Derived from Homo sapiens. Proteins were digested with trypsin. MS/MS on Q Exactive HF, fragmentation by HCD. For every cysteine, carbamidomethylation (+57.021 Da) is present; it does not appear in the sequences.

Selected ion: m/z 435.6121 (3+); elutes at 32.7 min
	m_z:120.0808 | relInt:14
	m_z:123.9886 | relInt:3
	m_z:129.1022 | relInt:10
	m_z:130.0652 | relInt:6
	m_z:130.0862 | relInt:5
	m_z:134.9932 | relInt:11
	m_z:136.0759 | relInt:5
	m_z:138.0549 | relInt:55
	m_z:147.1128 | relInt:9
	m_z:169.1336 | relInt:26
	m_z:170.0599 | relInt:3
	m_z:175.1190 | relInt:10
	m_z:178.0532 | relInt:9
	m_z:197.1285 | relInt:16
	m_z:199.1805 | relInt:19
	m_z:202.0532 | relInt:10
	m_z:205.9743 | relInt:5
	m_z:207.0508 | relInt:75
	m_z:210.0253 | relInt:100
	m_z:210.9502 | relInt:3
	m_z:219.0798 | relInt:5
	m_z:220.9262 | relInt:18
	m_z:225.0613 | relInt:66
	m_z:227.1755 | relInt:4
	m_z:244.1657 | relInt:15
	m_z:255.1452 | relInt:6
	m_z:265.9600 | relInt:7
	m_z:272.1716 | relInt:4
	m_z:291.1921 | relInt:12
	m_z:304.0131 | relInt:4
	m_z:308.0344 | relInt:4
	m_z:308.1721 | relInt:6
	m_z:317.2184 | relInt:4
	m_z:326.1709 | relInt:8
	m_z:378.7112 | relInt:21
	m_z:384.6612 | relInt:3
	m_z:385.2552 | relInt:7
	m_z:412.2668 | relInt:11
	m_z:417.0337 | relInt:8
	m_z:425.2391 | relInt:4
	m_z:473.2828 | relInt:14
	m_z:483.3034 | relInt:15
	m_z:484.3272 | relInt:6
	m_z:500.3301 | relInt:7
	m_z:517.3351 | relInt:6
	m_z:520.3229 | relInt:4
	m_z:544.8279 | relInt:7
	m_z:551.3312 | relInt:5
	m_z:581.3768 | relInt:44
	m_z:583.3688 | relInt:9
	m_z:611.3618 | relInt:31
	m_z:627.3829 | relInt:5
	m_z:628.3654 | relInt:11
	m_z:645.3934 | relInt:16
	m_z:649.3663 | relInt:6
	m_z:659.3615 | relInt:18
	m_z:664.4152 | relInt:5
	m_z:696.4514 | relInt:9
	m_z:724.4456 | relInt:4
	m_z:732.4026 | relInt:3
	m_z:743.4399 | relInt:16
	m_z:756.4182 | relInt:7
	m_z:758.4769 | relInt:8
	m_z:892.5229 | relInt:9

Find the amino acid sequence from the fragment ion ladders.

The precursor at m/z 435.6121 with charge 3+ has a neutral mass of 1303.814 Da.

Beginning at water plus a proton (19.018), read the y ions from the C-terminus:
y1 175.1190: +156.1012 = R
y2 272.1716: +97.0526 = P
y3 385.2552: +113.0836 = L/I
y4 484.3272: +99.0720 = V
y5 581.3768: +97.0496 = P
Step from the last y ion to MH+: 723.44 = a stretch that the mass alone does not identify

b series, read from the N-terminus, starting from a proton (1.007):
b ion 412.2668: +411.2595 = a stretch that the mass alone does not identify
b ion 483.3034: +71.0366 = A
b ion 611.3618: +128.0584 = Q
b ion 724.4456: +113.0838 = L/I

What the steps support is <gap 411.2595>AQLPVLPR; they leave the rest open. I and L are not distinguished.

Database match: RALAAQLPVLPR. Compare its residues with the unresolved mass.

411.2595: RALA, 411.259 by calculation
Calculated mass 1303.809 Da; observed 1303.814 Da.

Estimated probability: 99%
Peaks accounted for: y5 (581.3768), b6 (611.3618), b5 (483.3034), y5^2 (291.1921), b4 (412.2668), y1 (175.1190), a7 (696.4514), a6 (583.3688), y3 (385.2552), y4 (484.3272), y2-NH3 (255.1452), y2 (272.1716), b7 (724.4456)
Apparently also in the isolation window: LLQSLGLK (2+, m/z 436.29): y1 (147.1128), b2 (227.1755), y3 (317.2184), y5 (517.3351), y6 (645.3934), y7 (758.4769)